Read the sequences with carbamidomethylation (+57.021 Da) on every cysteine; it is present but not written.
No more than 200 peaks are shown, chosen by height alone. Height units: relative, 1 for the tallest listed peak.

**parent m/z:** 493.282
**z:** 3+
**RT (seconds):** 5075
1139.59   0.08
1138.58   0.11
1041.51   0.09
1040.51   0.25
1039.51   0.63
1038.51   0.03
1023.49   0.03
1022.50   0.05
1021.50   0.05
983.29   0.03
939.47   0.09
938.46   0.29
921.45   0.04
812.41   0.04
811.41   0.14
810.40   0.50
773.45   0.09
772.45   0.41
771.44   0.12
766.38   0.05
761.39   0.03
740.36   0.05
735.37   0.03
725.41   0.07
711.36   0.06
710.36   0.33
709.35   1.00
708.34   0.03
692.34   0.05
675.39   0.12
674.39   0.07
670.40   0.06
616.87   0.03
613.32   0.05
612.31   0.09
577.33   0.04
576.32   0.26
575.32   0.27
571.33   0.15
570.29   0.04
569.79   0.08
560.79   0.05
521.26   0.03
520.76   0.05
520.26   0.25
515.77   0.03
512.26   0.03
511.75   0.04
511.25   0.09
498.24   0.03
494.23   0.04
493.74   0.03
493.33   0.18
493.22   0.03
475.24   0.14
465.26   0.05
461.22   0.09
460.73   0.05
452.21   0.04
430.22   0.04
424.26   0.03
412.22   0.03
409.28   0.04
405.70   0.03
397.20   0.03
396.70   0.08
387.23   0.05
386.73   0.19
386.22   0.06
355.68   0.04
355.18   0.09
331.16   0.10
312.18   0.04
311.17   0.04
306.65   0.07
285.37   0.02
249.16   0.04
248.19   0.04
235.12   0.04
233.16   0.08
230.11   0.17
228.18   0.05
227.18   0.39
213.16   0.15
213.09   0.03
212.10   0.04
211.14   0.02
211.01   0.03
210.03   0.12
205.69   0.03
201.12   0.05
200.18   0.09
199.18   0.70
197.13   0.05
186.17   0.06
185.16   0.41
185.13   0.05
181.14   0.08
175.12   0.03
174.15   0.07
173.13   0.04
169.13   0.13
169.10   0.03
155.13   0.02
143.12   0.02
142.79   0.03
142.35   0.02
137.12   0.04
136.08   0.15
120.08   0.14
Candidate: ILIVTQTPHYMR[Label:13C(6)] (99%)
Mods: a heavy SILAC label on R12
Bonds covered: 9 of 11
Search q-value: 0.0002
From protein: La-related protein 1 (LARP1, Q6PKG0)
Taxon: Homo sapiens
Neutral mass: 1476.824 Da
Fragment annotation: 136.08 (Imm-Y) | 173.13 (internal VT-CO) | 181.14 (y1) | 185.16 (internal IV-CO) | 186.17 (internal IV-CO 13C) | 199.18 (a2) | 200.18 (a2 13C) | 201.12 (internal VT) | 212.10 (internal TQ-H2O) | 213.16 (internal IV) | 227.18 (b2) | 228.18 (b2 13C) | 230.11 (internal TQ) | 235.12 (internal PH) | 306.65 (y4++) | 331.16 (internal TQT) | 355.18 (y5++) | 355.68 (y5++ 13C) | 396.70 (y6-H2O++) | 397.20 (y6-H2O++ 13C) | 405.70 (y6++) | 460.73 (y7-H2O++) | 461.22 (y7-NH3++) | 475.24 (y3) | 511.25 (y8-H2O++) | 511.75 (y8-H2O++ 13C) | 512.26 (y8-H2O++ 13C2) | 520.26 (y8++) | 520.76 (y8++ 13C) | 521.26 (y8++ 13C2) | 560.79 (y9-H2O++) | 569.79 (y9++) | 570.29 (y9++ 13C) | 575.32 (b10-NH3++) | 692.34 (y5-NH3) | 709.35 (y5) | 710.36 (y5 13C) | 711.36 (y5 13C2) | 810.40 (y6) | 811.41 (y6 13C) | 938.46 (y7) | 939.47 (y7 13C) | 1021.50 (y8-H2O) | 1022.50 (y8-H2O 13C) | 1023.49 (y8-H2O 13C2) | 1039.51 (y8) | 1040.51 (y8 13C) | 1041.51 (y8 13C2) | 1138.58 (y9) | 1139.59 (y9 13C)

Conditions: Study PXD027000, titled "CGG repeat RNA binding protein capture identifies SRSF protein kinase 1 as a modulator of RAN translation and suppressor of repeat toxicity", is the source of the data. Sample species: Homo sapiens. Recorded for this sample: strain: HEK293T; material: cells; extract: FLAG pull-down of PP7-tagged RNA. Digestion: trypsin. Spectra from Orbitrap Fusion, fragmentation method HCD.